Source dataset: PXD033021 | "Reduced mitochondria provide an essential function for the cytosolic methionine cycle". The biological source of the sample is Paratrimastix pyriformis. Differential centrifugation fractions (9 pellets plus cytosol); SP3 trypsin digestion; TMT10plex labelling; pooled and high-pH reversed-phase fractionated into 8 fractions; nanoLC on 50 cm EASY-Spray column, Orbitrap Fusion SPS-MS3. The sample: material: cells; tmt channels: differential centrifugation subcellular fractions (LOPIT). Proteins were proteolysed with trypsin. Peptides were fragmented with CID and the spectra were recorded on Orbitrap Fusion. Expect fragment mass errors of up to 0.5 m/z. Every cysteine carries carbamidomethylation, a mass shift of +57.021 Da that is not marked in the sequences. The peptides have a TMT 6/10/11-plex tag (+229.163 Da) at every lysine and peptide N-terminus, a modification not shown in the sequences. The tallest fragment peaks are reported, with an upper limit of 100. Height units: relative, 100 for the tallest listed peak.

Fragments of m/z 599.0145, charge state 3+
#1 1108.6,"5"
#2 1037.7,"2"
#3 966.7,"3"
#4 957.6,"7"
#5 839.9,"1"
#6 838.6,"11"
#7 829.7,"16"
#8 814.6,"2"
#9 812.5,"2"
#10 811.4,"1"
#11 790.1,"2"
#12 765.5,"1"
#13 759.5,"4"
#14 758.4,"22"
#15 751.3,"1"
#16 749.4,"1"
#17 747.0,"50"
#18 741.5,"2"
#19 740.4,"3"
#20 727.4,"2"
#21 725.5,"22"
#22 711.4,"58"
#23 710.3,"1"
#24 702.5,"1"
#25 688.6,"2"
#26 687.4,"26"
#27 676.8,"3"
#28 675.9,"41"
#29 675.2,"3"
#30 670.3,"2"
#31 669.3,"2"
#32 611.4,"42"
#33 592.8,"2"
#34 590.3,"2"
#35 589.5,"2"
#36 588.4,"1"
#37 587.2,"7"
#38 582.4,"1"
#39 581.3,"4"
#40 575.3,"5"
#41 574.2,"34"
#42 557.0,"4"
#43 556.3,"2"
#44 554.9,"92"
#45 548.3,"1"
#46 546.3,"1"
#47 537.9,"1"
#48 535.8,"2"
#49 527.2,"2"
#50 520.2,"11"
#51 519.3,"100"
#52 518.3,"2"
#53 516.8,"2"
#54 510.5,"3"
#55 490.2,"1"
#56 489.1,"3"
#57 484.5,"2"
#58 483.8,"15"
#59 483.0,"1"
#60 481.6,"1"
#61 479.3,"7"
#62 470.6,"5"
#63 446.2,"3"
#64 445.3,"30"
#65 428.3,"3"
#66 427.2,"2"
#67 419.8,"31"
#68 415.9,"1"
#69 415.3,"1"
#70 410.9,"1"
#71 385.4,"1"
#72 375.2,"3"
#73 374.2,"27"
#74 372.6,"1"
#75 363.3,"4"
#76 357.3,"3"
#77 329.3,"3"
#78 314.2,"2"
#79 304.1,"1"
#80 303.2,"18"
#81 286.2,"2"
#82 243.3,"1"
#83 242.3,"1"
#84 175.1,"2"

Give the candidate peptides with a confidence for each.
VPADLLQAALEAAQR (99%)

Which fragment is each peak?
175.1 = y1+, 303.2 = y2+, 329.3 = b1+, 374.2 = y3+, 375.2 = y3+ 13C, 419.8 = b6++, 428.3 = y4-NH3+, 445.3 = y4+, 446.2 = y4+ 13C, 483.8 = b7++, 510.5 = b8-H2O++, 519.3 = b8++, 535.8 = y10++, 554.9 = b9++, 556.3 = y5-H2O+, 574.2 = y5+, 575.3 = y5+ 13C, 611.4 = b10++, 669.3 = y6-H2O+, 675.9 = b11++, 687.4 = y6+, 711.4 = b12++, 725.5 = b5+, 740.4 = y7-H2O+, 741.5 = y7-H2O+ 13C, 747.0 = b13++, 758.4 = y7+, 759.5 = y7+ 13C, 838.6 = b6+, 957.6 = y9+, 966.7 = b7+, 1108.6 = b9+

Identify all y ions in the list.
y1, y2, y3, y4, y5, y6, y7, y9 and y10.